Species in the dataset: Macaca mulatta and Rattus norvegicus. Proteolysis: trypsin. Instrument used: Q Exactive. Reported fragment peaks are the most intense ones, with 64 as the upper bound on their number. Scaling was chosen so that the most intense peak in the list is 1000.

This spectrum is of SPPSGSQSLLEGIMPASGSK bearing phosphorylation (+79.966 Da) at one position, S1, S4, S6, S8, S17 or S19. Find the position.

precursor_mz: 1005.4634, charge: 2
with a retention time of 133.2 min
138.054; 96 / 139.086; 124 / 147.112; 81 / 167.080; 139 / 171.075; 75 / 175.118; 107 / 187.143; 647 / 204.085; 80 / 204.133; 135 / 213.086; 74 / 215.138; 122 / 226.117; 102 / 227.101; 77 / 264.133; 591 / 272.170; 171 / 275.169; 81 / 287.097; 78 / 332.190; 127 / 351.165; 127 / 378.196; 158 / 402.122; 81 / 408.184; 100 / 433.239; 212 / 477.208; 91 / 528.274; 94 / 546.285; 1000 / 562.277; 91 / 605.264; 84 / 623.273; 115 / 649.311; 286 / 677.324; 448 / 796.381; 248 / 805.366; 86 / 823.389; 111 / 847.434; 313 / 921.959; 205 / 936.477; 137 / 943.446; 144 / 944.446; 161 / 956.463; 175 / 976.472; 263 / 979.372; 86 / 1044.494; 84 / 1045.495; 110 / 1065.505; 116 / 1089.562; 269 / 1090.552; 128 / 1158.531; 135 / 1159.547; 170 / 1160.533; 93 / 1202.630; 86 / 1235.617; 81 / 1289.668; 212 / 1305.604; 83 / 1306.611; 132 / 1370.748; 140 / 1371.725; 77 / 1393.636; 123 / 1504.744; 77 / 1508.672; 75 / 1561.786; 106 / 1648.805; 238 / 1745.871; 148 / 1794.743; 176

There is a fit between y19(2+) at 921.959, y17 at 1648.805 and y18 at 1745.871 and S1, and none between y19(2+) at 921.959, y17 at 1648.805 and y18 at 1745.871 and S4. Checked against y19(2+) at 921.959, y17 at 1648.805 and y18 at 1745.871: S1 fits, no fit for S6. Ion(s) y19(2+) at 921.959, y13 at 1289.668 and y17 at 1648.805: match for S1, no match for S8. The peptide is S[+79.9663]PPSGSQSLLEGIMPASGSK, with the modification on S1.

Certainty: almost certain, 99%
Ions assigned:
mz,ion
546.285,y6
264.133,b3-H3PO4
677.324,y7
847.434,y9
1089.562,y11
976.472,y10
1648.805,y17
1289.668,y13
921.959,y19(2+)
956.463,prec-H3PO4(2+)
378.196,y4
1745.871,y18
167.080,b2-H3PO4
936.477,b10-H3PO4
351.165,b4-H3PO4
1065.505,b11-H3PO4
623.273,b7-H3PO4
823.389,b9-H3PO4
1561.786,y16
408.184,b5-H3PO4
528.274,y6-H2O
1202.630,y12
1235.617,b13-H3PO4
147.112,y1
1504.744,y15